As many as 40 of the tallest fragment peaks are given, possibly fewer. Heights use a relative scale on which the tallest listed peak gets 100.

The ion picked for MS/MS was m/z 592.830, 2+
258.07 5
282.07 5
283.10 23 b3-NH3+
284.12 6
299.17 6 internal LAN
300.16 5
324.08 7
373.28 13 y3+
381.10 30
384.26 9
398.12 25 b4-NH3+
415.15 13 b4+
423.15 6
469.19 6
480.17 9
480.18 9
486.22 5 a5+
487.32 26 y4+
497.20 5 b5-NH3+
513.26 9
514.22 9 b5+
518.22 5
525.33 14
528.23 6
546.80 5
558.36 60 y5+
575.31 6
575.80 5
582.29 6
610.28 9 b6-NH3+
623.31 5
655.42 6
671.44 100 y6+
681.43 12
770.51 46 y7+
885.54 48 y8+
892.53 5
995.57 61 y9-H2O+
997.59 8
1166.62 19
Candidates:
1. GNQDVLANILK (0.99)
Modified residues: none
Elemental formula: C51H89N15O17
Cleavages seen: 6 of 10
Stretches of unproven order: G1-Q3, I9-K11

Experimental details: The proteins underwent trypsin digestion.